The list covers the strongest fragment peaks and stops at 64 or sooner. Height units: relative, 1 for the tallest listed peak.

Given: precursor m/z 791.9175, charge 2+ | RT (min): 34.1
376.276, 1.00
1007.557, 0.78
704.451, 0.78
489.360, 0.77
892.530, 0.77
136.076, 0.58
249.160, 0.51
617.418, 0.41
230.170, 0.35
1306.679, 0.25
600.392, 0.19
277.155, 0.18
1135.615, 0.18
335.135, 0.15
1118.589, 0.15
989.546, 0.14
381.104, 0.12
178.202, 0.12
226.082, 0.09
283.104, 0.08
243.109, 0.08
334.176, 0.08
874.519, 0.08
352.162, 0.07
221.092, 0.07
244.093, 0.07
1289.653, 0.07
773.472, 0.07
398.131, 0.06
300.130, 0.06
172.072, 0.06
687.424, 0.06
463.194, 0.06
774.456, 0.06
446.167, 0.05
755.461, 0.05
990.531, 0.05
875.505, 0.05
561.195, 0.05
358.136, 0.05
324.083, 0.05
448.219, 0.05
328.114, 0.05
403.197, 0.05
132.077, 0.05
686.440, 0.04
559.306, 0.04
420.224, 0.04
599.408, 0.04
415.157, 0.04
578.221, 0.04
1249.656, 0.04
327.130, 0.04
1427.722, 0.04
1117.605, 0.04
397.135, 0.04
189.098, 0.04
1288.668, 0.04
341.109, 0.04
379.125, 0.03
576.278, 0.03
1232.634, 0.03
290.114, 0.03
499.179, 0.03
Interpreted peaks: y1 376.276, y2 489.360, y3 617.418, y4 704.451, y6 892.530, y7 1007.557, y8 1135.615, y9 1249.656, y10 1306.679, b2 277.155, b3 334.176, b4 448.219, b5 576.278, y3-H2O 599.408, y3-NH3 600.392, y4-H2O 686.440, y4-NH3 687.424, y5-H2O 773.472, y5-NH3 774.456, y6-H2O 874.519, y6-NH3 875.505, y7-H2O 989.546, y7-NH3 990.531, y8-H2O 1117.605, y8-NH3 1118.589, y8-H2O++ 559.306, y9-NH3 1232.634, y10-H2O 1288.668, y10-NH3 1289.653, a2 249.160, a4 420.224, GN internal 172.072, YG internal 221.092, NQ internal 243.109, QD internal 244.093, GNQ internal 300.130, YGN internal 335.135, NQD internal 358.136, GNQD internal 415.157, YGNQ internal 463.194, imm(Y) 136.076, whole tag 230.170
Leading candidate: IYGNQDTSSQLK[TMT6plex] (firm)
Formula: C65[13C]4H112N17[15N]O24; Precursor error: +0.2 ppm; Explained intensity: 88%; Backbone bonds with an ion: 9 of 11; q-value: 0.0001; Source protein: Inter-alpha-trypsin inhibitor heavy chain H2 (Itih2, Q61703); Protein positions: 476-487; Protein's organism: Mus musculus; Residues whose order the peaks leave open: I1-Y2, T7-S8

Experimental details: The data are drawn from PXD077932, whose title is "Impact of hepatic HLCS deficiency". The sample was obtained from Mus musculus. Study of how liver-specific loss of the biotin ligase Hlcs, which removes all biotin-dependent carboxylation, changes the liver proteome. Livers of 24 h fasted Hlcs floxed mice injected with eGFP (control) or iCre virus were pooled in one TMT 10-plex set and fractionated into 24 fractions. Proteins were cut into peptides with trypsin. Instrument: Orbitrap Fusion Lumos (fragmentation by HCD).